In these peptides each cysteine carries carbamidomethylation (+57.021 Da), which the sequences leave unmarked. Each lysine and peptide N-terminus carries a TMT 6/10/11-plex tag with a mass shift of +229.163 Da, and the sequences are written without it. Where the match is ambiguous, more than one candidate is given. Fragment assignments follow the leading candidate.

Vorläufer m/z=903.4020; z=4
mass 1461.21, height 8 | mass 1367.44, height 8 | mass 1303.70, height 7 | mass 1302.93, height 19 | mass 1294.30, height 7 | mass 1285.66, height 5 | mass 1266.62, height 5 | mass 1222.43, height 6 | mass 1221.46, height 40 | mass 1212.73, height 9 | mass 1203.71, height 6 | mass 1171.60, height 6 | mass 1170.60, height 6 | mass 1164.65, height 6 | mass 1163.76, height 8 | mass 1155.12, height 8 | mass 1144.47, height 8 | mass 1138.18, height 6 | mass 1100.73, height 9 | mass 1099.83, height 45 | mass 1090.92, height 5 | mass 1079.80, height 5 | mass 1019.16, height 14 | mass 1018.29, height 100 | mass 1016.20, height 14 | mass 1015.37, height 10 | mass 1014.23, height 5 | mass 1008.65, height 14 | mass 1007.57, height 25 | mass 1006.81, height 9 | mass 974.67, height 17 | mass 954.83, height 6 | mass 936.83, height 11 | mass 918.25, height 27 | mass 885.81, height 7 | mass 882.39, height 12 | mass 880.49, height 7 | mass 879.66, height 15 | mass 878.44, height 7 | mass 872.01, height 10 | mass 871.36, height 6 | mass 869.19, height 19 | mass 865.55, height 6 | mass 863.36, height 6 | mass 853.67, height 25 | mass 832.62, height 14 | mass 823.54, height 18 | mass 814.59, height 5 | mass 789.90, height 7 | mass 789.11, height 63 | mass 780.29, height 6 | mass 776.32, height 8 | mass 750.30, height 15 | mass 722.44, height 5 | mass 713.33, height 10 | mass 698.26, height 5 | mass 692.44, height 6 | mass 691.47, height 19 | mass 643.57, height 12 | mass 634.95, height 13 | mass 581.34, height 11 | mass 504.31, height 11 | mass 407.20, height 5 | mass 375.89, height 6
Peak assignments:
691.47 → y6
1203.71 → y10
853.67 → y14 2+
918.25 → y15 2+
974.67 → y16 2+
1018.29 → y17 2+
1099.83 → y18 2+
1163.76 → y19 2+
1221.46 → y20 2+
814.59 → y20 3+
1302.93 → y21 2+
869.19 → y21 3+
1367.44 → y22 2+
750.30 → b5
878.44 → b6
1007.57 → b7
504.31 → b7 2+
1170.60 → b8
1285.66 → b9
643.57 → b9 2+
789.11 → b11 2+
832.62 → b12 2+
692.44 → y6 M+1
1008.65 → b7 M+1
Interpretation: GTCSDQEYDQYSLEDEEEFDHLPPPQPR
Probability: 0.90
Close rivals: none
PTMs: only the fixed ones
Elemental formula: C152[13C]4H225N38[15N]O58S
Monoisotopic mass: 3609.5681 Da
Mass error: +3.0 ppm
Explained intensity: 61%
Bonds covered: 12 of 27
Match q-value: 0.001
Source protein: SLAIN motif-containing protein 1 (SLAIN1, Q8ND83)
Protein positions: 311-338
Taxon: Homo sapiens

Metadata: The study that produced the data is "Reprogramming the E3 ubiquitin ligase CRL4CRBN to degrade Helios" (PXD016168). The specimen is from Homo sapiens. Recorded for this sample: run type: fraction series; strain: Jurkat; material: cells; health: T-cell acute lymphoblastic leukemia cell line; time: 4 hours; tmt channels: vehicle (DMSO) x3, ALV1 1 µM, ALV2 1 µM; fraction: 21. The protein sample was treated with trypsin for digestion. The instrument in this experiment was Orbitrap Fusion Lumos; ions were fragmented by CID. Fragments were measured at unit resolution, so match them within 0.5 m/z.